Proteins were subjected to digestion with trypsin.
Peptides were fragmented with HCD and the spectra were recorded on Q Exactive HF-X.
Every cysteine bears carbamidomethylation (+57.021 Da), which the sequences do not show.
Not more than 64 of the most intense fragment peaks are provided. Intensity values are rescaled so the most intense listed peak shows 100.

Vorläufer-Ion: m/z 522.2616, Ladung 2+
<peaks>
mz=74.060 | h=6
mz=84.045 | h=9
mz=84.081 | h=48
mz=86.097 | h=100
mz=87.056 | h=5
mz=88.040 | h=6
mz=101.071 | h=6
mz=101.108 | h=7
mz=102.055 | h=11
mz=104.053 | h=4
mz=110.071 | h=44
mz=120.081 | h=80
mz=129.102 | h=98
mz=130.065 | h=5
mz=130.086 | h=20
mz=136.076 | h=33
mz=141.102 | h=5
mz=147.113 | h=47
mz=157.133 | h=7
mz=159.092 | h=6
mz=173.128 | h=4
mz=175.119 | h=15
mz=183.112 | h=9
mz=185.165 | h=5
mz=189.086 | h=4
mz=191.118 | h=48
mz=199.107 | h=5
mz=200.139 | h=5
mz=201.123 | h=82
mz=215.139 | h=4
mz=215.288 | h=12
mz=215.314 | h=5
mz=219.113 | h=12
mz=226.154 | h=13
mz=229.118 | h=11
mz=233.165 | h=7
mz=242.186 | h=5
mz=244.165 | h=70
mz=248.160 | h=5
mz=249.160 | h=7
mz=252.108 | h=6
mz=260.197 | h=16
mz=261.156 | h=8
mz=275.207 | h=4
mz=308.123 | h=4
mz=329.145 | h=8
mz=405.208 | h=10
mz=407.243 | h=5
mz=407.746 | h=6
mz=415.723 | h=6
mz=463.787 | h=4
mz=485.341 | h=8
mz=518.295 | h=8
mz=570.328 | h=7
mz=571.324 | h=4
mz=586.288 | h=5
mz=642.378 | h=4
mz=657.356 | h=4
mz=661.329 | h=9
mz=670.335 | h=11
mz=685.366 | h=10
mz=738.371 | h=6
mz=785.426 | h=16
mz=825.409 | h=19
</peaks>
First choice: AFSGYLGSNK (confidence 99%)
Modified residues: none
Chemical formula: C47H70N12O15
Monoisotopic mass: 1042.5084 Da
Precursor error: +0.3 ppm
Backbone bonds with an ion: 6 of 9
Observed mass: 1042.509 Da
Order taken from the database: A1-F2, G4-Y5, G7-S8
Peak identities:
- 147.113: y(1)
- 261.156: y(2)
- 405.208: y(4)
- 518.295: y(5)
- 738.371: y(7)
- 825.409: y(8)
- 219.113: b(2)
- 129.102: y(1)-18
- 130.086: y(1)-17
- 191.118: a(2)
- 308.123: internal-SGY
- 84.081: imm K-17
- 86.097: imm L/I
- 87.056: imm N
- 101.108: imm K
- 120.081: imm F
- 136.076: imm Y